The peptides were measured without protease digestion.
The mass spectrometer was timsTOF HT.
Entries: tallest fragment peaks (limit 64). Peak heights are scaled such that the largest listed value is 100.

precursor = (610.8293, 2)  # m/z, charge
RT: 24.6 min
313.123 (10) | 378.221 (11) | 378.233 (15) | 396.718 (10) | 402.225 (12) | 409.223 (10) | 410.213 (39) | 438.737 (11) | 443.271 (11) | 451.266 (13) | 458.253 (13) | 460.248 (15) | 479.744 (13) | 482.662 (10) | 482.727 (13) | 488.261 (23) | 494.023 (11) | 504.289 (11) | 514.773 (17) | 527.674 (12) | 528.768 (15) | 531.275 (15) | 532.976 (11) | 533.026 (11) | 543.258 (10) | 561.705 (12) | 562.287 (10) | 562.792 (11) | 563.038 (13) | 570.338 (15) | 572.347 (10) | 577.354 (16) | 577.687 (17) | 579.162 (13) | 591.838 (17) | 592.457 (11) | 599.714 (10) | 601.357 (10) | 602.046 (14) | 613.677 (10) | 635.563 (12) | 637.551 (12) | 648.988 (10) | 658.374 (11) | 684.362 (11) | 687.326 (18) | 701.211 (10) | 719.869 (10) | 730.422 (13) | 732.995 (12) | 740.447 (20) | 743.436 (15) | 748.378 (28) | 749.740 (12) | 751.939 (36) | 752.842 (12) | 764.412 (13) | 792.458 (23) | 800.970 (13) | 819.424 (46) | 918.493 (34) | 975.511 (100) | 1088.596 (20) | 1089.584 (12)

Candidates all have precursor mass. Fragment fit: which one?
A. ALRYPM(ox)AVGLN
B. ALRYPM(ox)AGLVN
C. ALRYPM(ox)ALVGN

Result: A, ALRYPM(ox)AVGLN. Matching b and y ions: 9 for A, 6 for B and 6 for C.

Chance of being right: 99%
Peak annotations: 975.511 b9 | 819.424 b7 | 410.213 b7++ | 918.493 b8 | 748.378 b6 | 488.261 b9++ | 1088.596 b10 | 479.744 b9-NH3++ | 504.289 b4 | 601.357 b5